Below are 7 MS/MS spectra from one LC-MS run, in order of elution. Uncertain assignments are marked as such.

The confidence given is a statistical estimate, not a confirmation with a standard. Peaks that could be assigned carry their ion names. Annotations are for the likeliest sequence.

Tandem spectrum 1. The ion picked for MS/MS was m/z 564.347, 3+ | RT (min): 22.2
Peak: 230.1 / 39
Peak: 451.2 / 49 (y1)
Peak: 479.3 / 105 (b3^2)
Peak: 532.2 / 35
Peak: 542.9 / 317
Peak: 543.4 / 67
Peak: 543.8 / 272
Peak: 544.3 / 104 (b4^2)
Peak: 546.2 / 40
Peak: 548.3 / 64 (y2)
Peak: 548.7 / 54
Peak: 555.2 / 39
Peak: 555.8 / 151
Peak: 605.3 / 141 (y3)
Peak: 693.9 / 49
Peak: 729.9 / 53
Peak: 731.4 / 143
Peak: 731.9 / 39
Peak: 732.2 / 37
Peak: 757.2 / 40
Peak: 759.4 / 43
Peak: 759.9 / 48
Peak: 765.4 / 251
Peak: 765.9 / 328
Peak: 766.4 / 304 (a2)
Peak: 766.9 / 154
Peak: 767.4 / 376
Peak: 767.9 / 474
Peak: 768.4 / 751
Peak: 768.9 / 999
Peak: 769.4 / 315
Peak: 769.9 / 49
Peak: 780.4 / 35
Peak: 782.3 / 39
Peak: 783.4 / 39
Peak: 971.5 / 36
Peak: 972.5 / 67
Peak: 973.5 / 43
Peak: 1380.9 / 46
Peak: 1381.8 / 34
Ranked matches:
1. (tmtpro)-GK(tmtpro)YEGPK(tmtpro) (very likely, 90%)
Chemical formula: C59[13C]21H130N12[15N]6O20
Monoisotopic mass: 1690.0235 Da
Backbone bonds with an ion: 4 of 6
Organism: Homo sapiens
Order not fixed by the main ion series: G1-Y3

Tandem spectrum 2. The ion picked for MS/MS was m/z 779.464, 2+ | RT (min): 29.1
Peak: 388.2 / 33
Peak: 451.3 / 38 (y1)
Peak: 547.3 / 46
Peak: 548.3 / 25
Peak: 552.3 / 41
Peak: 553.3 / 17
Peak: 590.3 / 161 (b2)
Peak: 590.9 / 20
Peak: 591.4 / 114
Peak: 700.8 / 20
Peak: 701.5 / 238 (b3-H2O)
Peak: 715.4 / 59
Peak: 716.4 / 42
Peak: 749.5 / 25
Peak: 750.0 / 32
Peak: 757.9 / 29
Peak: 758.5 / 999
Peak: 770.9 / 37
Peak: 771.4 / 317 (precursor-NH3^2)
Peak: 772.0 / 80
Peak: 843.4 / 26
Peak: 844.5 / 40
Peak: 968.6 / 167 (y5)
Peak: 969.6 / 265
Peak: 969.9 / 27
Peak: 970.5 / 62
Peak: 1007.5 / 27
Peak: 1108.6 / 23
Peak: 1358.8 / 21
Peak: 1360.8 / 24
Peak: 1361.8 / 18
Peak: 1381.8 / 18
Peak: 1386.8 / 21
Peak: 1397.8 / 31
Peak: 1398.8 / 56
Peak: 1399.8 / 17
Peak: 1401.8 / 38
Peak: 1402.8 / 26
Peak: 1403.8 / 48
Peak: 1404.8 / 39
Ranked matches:
1. (tmtpro)-REEFIQK(tmtpro) (likely, 75%)
2. anything else (long shot, 25%)

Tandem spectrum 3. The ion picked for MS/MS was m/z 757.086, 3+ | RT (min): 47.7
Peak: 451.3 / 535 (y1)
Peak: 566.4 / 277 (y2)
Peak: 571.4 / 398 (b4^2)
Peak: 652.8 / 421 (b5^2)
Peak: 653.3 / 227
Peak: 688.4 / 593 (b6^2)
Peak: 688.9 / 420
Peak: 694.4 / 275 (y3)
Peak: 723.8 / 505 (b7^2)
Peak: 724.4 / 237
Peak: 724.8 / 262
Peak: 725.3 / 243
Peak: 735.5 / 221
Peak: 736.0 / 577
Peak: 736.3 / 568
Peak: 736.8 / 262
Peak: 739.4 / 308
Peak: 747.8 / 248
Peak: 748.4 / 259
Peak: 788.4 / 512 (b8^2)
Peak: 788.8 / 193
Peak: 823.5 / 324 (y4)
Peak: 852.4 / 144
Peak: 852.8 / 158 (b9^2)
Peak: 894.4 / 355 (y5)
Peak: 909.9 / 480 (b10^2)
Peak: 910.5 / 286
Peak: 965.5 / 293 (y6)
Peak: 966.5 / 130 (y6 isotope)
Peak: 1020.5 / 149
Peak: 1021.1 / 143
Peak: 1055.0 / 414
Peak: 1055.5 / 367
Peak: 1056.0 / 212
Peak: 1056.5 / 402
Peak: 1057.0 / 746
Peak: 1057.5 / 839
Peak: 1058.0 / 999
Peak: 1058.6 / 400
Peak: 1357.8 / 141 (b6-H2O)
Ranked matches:
1. (tmtpro)-K(tmtpro)C(cam)PFYAAEQDK(tmtpro) (near certain, 99%)
Chemical formula: C84[13C]21H164N18[15N]6O28S
Monoisotopic mass: 2268.2394 Da
Backbone bonds with an ion: 7 of 10
Organism: Homo sapiens
Order not fixed by the main ion series: K1-F4

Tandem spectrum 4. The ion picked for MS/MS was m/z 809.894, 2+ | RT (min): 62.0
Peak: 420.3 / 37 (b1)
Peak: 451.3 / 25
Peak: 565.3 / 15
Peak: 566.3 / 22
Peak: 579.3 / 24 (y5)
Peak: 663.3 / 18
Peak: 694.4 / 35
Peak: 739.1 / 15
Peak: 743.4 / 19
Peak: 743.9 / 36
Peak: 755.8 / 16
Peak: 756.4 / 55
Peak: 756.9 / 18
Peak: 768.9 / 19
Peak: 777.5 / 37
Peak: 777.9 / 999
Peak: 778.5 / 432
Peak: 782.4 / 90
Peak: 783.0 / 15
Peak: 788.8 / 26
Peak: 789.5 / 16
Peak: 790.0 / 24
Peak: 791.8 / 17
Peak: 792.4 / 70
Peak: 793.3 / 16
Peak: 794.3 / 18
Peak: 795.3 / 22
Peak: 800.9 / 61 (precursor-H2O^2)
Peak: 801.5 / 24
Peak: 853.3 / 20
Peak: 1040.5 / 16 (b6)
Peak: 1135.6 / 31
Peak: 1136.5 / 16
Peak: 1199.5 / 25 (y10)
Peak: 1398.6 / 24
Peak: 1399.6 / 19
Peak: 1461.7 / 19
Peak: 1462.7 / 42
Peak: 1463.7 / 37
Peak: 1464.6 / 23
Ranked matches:
1. (tmtpro)-DM(ox)STWVFGAER (very likely, 90%)
Chemical formula: C65[13C]7H108N16[15N]2O22S
Monoisotopic mass: 1617.7782 Da
Backbone bonds with an ion: 2 of 10
Organism: Homo sapiens
Order not fixed by the main ion series: M2-V6, F7-R11

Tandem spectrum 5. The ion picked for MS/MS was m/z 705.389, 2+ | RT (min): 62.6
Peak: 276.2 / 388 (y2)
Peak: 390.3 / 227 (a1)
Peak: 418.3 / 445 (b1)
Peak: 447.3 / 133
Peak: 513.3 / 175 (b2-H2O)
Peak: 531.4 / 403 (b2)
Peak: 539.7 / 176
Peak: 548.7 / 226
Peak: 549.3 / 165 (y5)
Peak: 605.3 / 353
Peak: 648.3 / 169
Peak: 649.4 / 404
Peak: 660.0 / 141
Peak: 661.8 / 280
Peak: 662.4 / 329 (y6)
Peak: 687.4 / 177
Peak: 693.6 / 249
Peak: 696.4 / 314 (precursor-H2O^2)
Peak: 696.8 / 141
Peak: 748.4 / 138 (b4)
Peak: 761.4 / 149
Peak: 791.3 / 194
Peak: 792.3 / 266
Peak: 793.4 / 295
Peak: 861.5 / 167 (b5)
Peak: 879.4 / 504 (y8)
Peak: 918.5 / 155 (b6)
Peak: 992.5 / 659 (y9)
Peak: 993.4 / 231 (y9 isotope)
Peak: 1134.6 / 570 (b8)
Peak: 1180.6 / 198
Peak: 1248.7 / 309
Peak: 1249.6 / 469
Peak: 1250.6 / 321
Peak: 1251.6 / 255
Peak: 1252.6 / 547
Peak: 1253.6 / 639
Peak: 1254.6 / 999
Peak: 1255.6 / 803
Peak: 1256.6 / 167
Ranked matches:
1. (tmtpro)-LLGC(cam)LGSETR (near certain, 99%)
Chemical formula: C53[13C]7H105N15[15N]2O19S
Monoisotopic mass: 1408.7669 Da
Backbone bonds with an ion: 6 of 9
Organism: Homo sapiens
Order not fixed by the main ion series: G3-C4, S7-E8, T9-R10

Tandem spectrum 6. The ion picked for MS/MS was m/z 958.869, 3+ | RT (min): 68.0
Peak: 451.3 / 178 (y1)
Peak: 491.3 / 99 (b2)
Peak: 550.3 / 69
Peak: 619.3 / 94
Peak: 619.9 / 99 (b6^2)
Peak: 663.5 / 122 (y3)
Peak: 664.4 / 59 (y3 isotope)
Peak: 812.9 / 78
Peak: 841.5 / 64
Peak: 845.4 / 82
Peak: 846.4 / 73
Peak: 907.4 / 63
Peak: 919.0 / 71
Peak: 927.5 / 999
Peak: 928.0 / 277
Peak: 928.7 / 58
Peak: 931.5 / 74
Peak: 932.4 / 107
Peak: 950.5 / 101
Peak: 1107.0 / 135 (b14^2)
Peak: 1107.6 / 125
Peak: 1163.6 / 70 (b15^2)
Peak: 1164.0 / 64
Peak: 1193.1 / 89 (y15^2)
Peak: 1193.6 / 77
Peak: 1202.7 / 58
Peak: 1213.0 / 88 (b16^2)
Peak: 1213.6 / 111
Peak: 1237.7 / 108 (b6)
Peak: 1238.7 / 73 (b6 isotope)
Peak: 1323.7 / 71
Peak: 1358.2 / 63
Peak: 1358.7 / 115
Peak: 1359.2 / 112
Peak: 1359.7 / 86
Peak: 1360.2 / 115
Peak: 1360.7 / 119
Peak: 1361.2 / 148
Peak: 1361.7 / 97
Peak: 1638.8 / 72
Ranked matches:
1. (tmtpro)-ADSINK(tmtpro)PFAQQC(cam)QDLVK(tmtpro) (very likely, 90%)
Chemical formula: C108[13C]21H211N27[15N]6O37S
Monoisotopic mass: 2873.5891 Da
Backbone bonds with an ion: 5 of 16
Organism: Homo sapiens
Order not fixed by the main ion series: A1-D2, S3-K6, P7-D14

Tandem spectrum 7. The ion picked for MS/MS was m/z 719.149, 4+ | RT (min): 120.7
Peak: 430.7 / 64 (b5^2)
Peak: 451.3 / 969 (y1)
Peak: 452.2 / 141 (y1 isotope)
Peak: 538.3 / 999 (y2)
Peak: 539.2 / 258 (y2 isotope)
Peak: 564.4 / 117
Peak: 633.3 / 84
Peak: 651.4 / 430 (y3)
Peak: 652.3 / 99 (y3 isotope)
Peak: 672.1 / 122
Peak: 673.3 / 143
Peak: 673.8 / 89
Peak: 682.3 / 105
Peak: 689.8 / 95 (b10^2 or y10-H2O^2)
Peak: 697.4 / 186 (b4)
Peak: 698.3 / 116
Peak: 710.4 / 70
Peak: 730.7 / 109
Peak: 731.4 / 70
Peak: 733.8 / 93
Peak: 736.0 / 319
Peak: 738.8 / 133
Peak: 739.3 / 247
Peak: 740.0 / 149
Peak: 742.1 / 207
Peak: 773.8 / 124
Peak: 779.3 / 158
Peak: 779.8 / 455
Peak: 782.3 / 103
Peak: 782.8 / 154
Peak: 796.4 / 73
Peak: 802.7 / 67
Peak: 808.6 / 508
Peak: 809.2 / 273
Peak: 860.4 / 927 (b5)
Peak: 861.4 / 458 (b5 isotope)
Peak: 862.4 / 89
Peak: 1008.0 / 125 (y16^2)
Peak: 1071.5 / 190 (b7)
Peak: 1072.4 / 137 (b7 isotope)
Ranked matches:
1. (tmtpro)-TAGYYPNPPLVLSSDETLISK(tmtpro) (very likely, 90%)
Chemical formula: C119[13C]14H211N25[15N]4O40
Monoisotopic mass: 2872.5719 Da
Backbone bonds with an ion: 6 of 20
Organism: Homo sapiens
Order not fixed by the main ion series: T1-Y4, P6-N7, P8-L18

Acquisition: Species: Homo sapiens. Conditions of this sample: strain: Ramos; material: cells; extract: streptavidin enrichment of probe-labelled proteins (protein-directed ABPP); method: TMT multiplex, MS3, Orbitrap; multiplexed conditions: DMSO or competitors FWG-1A, FWG-1B, FWG-2A, FWG-2B (50 µM, 3 h) followed by alkyne probes FWG-3A, FWG-3B, FWG-4A, FWG-4B (10 µM, 1 h); fraction: 08. The sample was digested using trypsin. The fragmentation method was CID. The fragment scans are low resolution (about ±0.5 m/z).